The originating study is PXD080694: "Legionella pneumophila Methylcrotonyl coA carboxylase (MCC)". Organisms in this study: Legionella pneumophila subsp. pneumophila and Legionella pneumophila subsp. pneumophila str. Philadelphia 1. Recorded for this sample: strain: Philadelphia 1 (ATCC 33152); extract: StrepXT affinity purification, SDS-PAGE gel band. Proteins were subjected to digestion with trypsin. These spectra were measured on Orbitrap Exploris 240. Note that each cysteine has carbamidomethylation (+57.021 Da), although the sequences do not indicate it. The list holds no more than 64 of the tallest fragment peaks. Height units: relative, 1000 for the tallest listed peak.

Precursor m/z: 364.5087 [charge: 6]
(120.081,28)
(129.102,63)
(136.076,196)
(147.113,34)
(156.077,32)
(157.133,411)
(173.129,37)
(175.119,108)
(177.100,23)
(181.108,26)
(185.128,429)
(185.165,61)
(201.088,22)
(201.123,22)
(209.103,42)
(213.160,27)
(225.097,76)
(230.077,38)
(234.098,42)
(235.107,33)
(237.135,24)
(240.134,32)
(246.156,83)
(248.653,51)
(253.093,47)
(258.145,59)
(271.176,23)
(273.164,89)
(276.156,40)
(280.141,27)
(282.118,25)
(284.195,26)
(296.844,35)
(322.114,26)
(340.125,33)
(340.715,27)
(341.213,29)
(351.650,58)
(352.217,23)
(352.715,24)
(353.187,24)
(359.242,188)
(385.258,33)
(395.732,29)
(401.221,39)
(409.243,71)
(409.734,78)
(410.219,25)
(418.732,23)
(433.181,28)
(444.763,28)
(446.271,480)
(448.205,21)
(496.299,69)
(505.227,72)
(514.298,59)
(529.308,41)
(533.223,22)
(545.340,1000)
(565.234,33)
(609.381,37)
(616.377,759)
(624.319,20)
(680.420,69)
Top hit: HSGVSD(-18.01)HYAENDAHALHLAR
Posterior probability: 50%
Other candidates: HSGVS(-18.01)DHYAENDAHALHLAR, probability 35%
Protein: Propionyl CoA carboxylase beta subunit (lpg1827, Q5ZUH1)
Protein positions: 241-260
Species: Legionella pneumophila
Peak assignments (top candidate): 175.119 y1; 246.156 y2; 359.242 y3; 496.299 y4; 248.653 y4^2; 609.381 y5; 680.420 y6; 340.715 y6^2; 409.243 y7^2; 273.164 y7^3; 444.763 y8^2; 296.844 y8^3; 225.097 b2; 282.118 b3; 565.234 b6; 351.650 b7^2; 433.181 b8^2; 533.223 b10^2; 280.141 int. AHA; 322.114 int. SD(-18.01)H; 136.076 immonium Y